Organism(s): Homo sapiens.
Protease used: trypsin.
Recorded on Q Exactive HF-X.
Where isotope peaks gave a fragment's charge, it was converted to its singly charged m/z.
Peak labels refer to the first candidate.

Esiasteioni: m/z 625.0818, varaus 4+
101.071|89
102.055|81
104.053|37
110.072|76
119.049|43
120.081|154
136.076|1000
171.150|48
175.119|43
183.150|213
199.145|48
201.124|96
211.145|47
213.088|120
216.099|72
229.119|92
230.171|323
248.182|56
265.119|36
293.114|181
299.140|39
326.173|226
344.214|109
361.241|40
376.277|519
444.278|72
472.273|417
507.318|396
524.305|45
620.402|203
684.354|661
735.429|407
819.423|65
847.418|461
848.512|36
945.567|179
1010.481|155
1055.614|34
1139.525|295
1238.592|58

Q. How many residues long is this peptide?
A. 17 amino acid residues.

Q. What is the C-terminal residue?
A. Lysine, written K.

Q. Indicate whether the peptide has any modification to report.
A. Yes, specifically a TMT 6/10/11-plex tag on the N-terminus and a TMT 6/10/11-plex tag on K17.

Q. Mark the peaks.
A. 101.071 (immonium Q), 102.055 (immonium E), 104.053 (immonium M), 136.076 (immonium Y), 171.150 (int. VV-28), 183.150 (int. PI-28), 199.145 (int. VV), 201.124 (int. EV-28), 211.145 (int. PI), 213.088 (int. PD), 216.099 (int. SQ), 229.119 (int. EV), 230.171 (whole tag), 265.119 (int. YE-28), 293.114 (int. YE), 326.173 (int. PID), 344.214 (b1), 376.277 (y1), 444.278 (a2), 472.273 (b2), 507.318 (y2), 620.402 (y3), 684.354 (b4), 735.429 (y4), 819.423 (a5), 847.418 (b5), 848.512 (y5), 945.567 (y6), 1010.481 (b6), 1055.614 (y7-18), 1139.525 (b7), 1238.592 (b8)

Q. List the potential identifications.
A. [TMT6plex]-NQPDYYEVVSQPIDLMK[TMT6plex] (prob. 99%)

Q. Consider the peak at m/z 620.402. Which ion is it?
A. Identity of m/z 620.402: y3 - the last 3 residues (LMK), charge 1+.